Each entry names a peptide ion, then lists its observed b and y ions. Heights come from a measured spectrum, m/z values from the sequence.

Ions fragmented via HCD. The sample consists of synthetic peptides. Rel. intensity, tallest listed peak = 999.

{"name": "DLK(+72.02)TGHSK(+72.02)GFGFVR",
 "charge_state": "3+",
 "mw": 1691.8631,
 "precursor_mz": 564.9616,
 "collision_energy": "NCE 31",
 "peaks": [[175.12, 393, "y1"], [229.12, 229, "b2"], [274.19, 111, "y2"], [341.69, 20, "y6²⁺"], [421.26, 43, "y3"], [429.23, 122, "b3"], [478.28, 207, "y4"], [553.79, 240, "y9²⁺"], [582.30, 280, "y10²⁺"], [587.30, 23, "b5"], [625.35, 86, "y5"], [632.83, 721, "y11²⁺"], [682.37, 389, "y6"], [732.88, 999, "y12²⁺"], [789.43, 7, "y13²⁺"], [882.48, 125, "y7"], [969.52, 286, "y8"], [1068.53, 26, "b9"], [1163.60, 56, "y10"], [1264.64, 4, "y11"]]}

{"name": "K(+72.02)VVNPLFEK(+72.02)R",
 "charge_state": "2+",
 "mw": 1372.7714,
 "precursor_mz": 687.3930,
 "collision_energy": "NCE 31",
 "peaks": [[175.12, 299, "y1"], [300.19, 874, "b2"], [375.24, 196, "y2"], [382.72, 9, "y5²⁺"], [399.26, 373, "b3"], [431.25, 201, "y6²⁺"], [504.28, 132, "y3"], [513.30, 84, "b4"], [600.34, 5, "b9²⁺"], [610.36, 19, "b5"], [651.35, 158, "y4"], [764.43, 104, "y5"], [861.48, 970, "y6"], [975.53, 742, "y7"], [1074.59, 999, "y8"], [1173.66, 86, "y9"]]}

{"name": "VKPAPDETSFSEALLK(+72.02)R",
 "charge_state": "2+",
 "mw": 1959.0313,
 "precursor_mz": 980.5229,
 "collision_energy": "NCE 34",
 "peaks": [[175.12, 206, "y1"], [228.17, 76, "b2"], [325.22, 22, "b3"], [375.24, 132, "y2"], [396.26, 28, "b4"], [488.32, 123, "y3"], [601.40, 111, "y4"], [608.34, 16, "b6"], [672.44, 227, "y5"], [782.90, 536, "y13²⁺"], [801.48, 129, "y6"], [818.41, 104, "y14²⁺"], [866.94, 347, "y15²⁺"], [888.51, 443, "y7"], [893.47, 27, "b16²⁺"], [930.99, 184, "y16²⁺"], [1035.58, 364, "y8"], [1122.62, 534, "y9"], [1223.66, 471, "y10"], [1352.71, 339, "y11"], [1467.73, 202, "y12"], [1564.79, 999, "y13"], [1635.82, 170, "y14"], [1732.88, 423, "y15"]]}

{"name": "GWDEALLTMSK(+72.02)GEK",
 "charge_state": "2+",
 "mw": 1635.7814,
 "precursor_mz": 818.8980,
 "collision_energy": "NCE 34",
 "peaks": [[147.11, 494, "y1"], [244.11, 400, "b2"], [333.18, 280, "y3"], [359.14, 315, "b3"], [533.29, 428, "y4"], [559.21, 112, "b5"], [620.32, 644, "y5"], [697.35, 135, "y12²⁺"], [751.37, 487, "y6"], [852.41, 999, "y7"], [965.50, 969, "y8"], [1078.58, 637, "y9"], [1149.62, 411, "y10"], [1393.69, 238, "y12"]]}

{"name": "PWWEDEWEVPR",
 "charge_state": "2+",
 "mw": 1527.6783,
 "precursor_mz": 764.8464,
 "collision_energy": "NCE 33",
 "peaks": [[175.12, 157, "y1"], [272.17, 252, "y2"], [284.14, 549, "b2"], [371.24, 124, "y3"], [470.22, 60, "b3"], [500.28, 72, "y4"], [530.24, 60, "y8²⁺"], [686.36, 166, "y5"], [714.29, 33, "b5"], [815.40, 226, "y6"], [843.33, 20, "b6"], [930.43, 264, "y7"], [1059.47, 485, "y8"], [1245.55, 999, "y9"], [1431.63, 185, "y10"]]}

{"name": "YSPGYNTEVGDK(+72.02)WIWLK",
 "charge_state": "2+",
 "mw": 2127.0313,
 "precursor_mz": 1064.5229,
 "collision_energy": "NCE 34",
 "peaks": [[147.11, 353, "y1"], [251.10, 86, "b2"], [260.20, 390, "y2"], [405.18, 98, "b4"], [446.28, 999, "y3"], [559.36, 339, "y4"], [682.28, 29, "b6"], [745.44, 245, "y5"], [783.33, 40, "b7"], [939.48, 221, "y15²⁺"], [945.56, 263, "y6"], [1060.58, 80, "y7"], [1117.60, 662, "y8"], [1216.67, 349, "y9"], [1345.72, 206, "y10"], [1446.76, 184, "y11"], [1560.81, 198, "y12"], [1780.89, 55, "y14"]]}

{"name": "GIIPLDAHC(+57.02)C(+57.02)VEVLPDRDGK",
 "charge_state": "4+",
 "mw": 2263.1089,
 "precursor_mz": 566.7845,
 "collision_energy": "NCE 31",
 "peaks": [[147.11, 198, "y1"], [159.09, 21, "y4³⁺"], [171.11, 494, "b2"], [204.13, 193, "y2"], [238.13, 64, "y4²⁺"], [284.20, 115, "b3"], [344.17, 292, "y6²⁺"], [400.72, 85, "y7²⁺"], [483.23, 5, "y12³⁺"], [489.25, 11, "b9²⁺"], [590.29, 13, "y5"], [628.63, 102, "y16³⁺"], [644.32, 150, "y11²⁺"], [660.98, 231, "y17³⁺"], [687.34, 999, "y6"], [698.68, 26, "y18³⁺"], [736.37, 23, "y19³⁺"], [789.39, 14, "b14²⁺"], [792.87, 95, "y13²⁺"], [800.43, 282, "y7"], [817.46, 17, "b8"], [828.39, 14, "y14²⁺"], [837.92, 17, "b15²⁺"], [885.90, 94, "y15²⁺"], [895.43, 29, "b16²⁺"], [899.49, 58, "y8"], [973.48, 20, "b17²⁺"], [990.97, 16, "y17²⁺"], [1028.54, 178, "y9"], [1047.51, 8, "y18²⁺"], [1236.59, 20, "b11"]]}

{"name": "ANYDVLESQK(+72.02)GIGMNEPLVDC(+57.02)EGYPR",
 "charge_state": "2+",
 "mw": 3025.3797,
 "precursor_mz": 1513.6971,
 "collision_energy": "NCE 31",
 "peaks": [[175.12, 149, "y1"], [186.09, 233, "b2"], [272.17, 999, "y2"], [349.15, 74, "b3"], [435.24, 128, "y3"], [464.18, 261, "b4"], [492.26, 377, "y4"], [563.25, 298, "b5"], [621.30, 143, "y5"], [676.33, 200, "b6"], [805.37, 192, "b7"], [818.86, 35, "y14²⁺"], [892.40, 35, "b8"], [1020.46, 54, "b9"], [1066.02, 18, "b19²⁺"], [1068.00, 3, "y18²⁺"], [1176.04, 4, "y20²⁺"], [1220.58, 116, "b10"], [1277.60, 61, "b11"], [1390.68, 29, "b12"], [1478.18, 152, "y25²⁺"], [1636.71, 66, "y14"]]}

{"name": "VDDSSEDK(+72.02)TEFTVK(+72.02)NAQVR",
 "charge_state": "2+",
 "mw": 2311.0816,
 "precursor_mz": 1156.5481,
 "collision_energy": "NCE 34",
 "peaks": [[175.12, 314, "y1"], [215.10, 72, "b2"], [274.19, 103, "y2"], [330.13, 163, "b3"], [402.25, 203, "y3"], [473.28, 241, "y4"], [587.33, 544, "y5"], [748.26, 68, "b7"], [787.44, 999, "y6"], [886.51, 434, "y7"], [948.38, 61, "b8"], [987.56, 780, "y8"], [1134.63, 820, "y9"], [1263.67, 754, "y10"], [1364.72, 998, "y11"], [1564.83, 267, "y12"], [1679.86, 225, "y13"], [1808.90, 114, "y14"]]}

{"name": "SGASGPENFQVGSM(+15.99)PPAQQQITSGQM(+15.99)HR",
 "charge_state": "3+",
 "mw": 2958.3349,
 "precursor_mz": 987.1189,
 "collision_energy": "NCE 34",
 "peaks": [[145.06, 312, "b2"], [175.12, 341, "y1"], [216.10, 168, "b3"], [644.29, 239, "y5"], [731.33, 169, "y6"], [797.89, 999, "y14²⁺"], [832.37, 429, "y7"], [945.46, 212, "y8"], [1073.52, 205, "y9"], [1201.57, 265, "y10"], [1329.63, 110, "y11"], [1365.57, 185, "b14"], [1497.72, 138, "y13"], [1594.78, 145, "y14"]]}